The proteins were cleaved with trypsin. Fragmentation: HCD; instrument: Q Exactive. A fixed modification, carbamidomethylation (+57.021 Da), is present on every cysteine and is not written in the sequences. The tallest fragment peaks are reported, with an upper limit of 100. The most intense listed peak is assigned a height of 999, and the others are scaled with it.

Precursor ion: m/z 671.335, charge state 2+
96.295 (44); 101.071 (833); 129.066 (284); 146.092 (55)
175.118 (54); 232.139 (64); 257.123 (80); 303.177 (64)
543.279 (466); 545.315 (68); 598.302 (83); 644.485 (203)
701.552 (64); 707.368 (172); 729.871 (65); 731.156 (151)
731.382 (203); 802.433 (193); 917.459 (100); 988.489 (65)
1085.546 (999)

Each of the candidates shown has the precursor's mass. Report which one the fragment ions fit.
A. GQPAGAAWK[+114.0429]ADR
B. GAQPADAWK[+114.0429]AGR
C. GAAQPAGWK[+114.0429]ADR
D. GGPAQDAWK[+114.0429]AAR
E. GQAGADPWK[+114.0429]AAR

B = GAQPADAWK[+114.0429]AGR.

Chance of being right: 0.99
Peak identities: y9 (1085.546) | a2 (101.071) | y9²⁺ (543.279) | b2 (129.066) | y5 (731.382) | y6 (802.433) | y7 (917.459) | y10-H2O²⁺ (598.302) | b3 (257.123) | y4 (545.315) | y8 (988.489) | y2 (232.139) | y3 (303.177) | y1 (175.118)